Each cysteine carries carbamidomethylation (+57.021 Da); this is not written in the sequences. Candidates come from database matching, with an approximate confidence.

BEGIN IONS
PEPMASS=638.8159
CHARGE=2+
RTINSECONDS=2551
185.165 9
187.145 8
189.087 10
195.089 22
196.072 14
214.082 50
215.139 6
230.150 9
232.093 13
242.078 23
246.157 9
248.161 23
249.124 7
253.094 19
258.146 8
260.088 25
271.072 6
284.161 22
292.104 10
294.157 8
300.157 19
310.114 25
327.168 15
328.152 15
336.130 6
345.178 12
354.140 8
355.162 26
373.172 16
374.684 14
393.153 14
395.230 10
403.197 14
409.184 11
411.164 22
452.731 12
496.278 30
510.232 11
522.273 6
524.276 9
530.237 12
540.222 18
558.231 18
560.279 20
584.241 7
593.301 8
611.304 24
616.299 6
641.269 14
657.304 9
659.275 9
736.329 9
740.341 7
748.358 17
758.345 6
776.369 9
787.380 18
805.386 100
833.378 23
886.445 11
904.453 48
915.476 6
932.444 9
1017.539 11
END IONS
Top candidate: [+43.0058]-SEIRNDRMGR (35%); else another sequence or form (65%)
Measured neutral mass: 1275.617 Da
Peak identities: 904.45 -> y7 | 355.16 -> b3-H2O | 260.09 -> b2 | 242.08 -> b2-H2O | 748.36 -> y6 | 373.17 -> b3 | 374.68 -> y6(2+) | 232.09 -> a2 | 452.73 -> y7(2+) | 345.18 -> a3 | 1017.54 -> y8 | 886.45 -> y7-H2O | 758.35 -> b6 | 616.30 -> y5-H2O

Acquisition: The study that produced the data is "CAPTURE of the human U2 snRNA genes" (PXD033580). The sample material stems from Homo sapiens. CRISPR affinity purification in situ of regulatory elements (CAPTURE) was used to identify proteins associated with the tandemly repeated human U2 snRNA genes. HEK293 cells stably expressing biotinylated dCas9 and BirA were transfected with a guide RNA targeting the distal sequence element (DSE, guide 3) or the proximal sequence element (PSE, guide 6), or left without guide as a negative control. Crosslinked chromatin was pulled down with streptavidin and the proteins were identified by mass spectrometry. Sample conditions: strain: HEK293 stably expressing dCas9BAP and BirA; material: crosslinked chromatin; treatment: no guide (dCas9 alone); extract: streptavidin pull-down of biotinylated dCas9 (CAPTURE). The peptides result from digestion with trypsin. MS/MS on Q Exactive, fragmentation by HCD.